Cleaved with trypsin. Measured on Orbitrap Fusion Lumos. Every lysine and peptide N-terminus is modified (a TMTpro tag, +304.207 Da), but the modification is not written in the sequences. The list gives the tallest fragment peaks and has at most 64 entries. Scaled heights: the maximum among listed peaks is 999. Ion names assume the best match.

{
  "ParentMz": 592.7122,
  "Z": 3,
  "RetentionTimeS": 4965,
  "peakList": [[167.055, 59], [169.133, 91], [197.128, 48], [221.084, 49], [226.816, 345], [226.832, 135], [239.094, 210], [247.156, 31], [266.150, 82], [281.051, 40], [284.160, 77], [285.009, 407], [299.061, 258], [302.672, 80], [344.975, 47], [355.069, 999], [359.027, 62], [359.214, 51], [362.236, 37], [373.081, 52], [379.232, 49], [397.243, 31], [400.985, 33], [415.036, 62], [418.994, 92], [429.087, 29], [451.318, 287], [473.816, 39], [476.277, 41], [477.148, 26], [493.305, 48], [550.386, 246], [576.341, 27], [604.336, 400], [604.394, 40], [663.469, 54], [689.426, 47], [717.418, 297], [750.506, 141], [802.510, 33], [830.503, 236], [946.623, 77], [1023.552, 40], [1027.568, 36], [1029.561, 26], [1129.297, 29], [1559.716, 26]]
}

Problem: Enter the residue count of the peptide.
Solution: Number of residues: 11.

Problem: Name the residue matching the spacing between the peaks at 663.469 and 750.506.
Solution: The gap is 87.037, which matches serine (S), residue mass 87.032.

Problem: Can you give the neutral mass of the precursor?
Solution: By the relation M = (m/z − 1.00728) × 3, M is 1775.115 Da.

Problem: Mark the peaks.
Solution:
- y(1), 451.318
- y(2), 550.386
- y(3), 663.469
- y(4), 750.506
- y(6), 946.623
- y(6)++, 473.816
- b(1), 362.236
- b(2), 476.277
- b(3), 604.336
- b(4), 717.418
- b(5), 830.503
- a(3), 576.341
- a(4), 689.426
- a(5), 802.510
- int(PVS-H2O), 266.150
- int(PVS), 284.160
- int(LPVS), 397.243

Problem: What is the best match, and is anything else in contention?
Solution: GNQLLPVSLVK - almost certain